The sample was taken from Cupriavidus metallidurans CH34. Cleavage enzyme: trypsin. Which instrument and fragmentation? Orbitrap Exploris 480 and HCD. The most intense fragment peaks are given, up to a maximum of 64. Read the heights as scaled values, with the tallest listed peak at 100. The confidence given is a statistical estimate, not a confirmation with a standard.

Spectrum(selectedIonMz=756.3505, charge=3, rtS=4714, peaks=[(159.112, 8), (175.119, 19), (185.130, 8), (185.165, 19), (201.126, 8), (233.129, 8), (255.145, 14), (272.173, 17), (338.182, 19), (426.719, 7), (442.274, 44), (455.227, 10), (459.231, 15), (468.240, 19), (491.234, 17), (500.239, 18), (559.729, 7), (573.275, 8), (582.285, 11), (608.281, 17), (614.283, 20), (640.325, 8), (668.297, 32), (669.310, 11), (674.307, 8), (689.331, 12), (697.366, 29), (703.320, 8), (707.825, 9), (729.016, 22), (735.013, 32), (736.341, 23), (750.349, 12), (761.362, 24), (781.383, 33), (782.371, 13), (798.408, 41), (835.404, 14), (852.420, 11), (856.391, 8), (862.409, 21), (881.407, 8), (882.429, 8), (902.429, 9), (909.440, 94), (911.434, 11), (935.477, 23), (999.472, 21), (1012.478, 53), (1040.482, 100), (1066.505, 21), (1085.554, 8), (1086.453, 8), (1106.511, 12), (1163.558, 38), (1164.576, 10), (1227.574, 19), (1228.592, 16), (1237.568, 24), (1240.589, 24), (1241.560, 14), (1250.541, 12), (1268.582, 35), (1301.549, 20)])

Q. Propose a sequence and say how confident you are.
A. [Gln->pyro-Glu]-QREEAALAGMPMHTGM[Oxidation]DGLPR [secure]

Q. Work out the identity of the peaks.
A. 175.119 y1 | 185.130 AL internal | 255.145 y2-NH3 | 272.173 y2 | 426.719 b8^2+ | 442.274 y4 | 455.227 b9^2+ | 468.240 y9-CH4SO^2+ | 491.234 y9-H2O^2+ | 500.239 y9^2+ | 582.285 y11-CH4SO^2+ | 614.283 y11^2+ | 668.297 b6 | 697.366 y7-CH4SO | 703.320 b13^2+ | 735.013 prec-CH4SO^3+ | 750.349 prec-H2O^3+ | 761.362 y7 | 781.383 b7 | 798.408 y8-CH4SO | 835.404 b8-NH3 | 852.420 b8 | 862.409 y8 | 909.440 b9 | 999.472 y9 | 1040.482 b10 | 1066.505 y10-CH4SO | 1163.558 y11-CH4SO | 1227.574 y11 | 1240.589 a12 | 1268.582 b12